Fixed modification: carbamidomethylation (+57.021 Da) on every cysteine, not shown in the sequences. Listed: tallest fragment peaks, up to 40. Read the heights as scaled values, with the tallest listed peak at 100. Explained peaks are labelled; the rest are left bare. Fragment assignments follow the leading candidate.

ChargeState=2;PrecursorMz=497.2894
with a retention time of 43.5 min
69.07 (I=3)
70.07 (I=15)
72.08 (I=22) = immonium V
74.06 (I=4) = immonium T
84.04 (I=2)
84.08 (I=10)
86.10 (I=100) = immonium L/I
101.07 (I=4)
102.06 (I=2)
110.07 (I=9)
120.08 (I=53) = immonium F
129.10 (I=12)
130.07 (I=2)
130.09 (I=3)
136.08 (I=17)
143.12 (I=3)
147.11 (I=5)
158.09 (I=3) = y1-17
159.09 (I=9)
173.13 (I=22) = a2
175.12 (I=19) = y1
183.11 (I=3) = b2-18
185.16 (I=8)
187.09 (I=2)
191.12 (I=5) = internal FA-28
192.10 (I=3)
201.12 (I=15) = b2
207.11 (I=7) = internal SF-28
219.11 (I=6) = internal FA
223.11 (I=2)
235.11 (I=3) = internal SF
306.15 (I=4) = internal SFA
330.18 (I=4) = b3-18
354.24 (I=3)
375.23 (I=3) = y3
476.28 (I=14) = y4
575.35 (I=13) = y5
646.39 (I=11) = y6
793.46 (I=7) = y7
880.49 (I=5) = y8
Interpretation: ISFAVTSIR [99%]
Formula: C45H76N12O13
Share of listed intensity explained: 74%
Bond coverage: 7 of 8
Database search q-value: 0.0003
Organism: Elysia crispata
Stretches of unproven order: S7-I8

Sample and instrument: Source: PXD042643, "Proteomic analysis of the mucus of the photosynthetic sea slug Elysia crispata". The biological source of the sample is Elysia crispata. Mucus extracted in Tris/urea/SDS buffer, reduced, alkylated, acetone-precipitated; SDS-PAGE, in-gel trypsin digestion; nanoLC (EASY-Spray C18, 120 min gradient) on Q Exactive Orbitrap MS/MS. The sample: material: mucus; time: adult. Protease for the digest: trypsin. MS/MS on Q Exactive, fragmentation by HCD.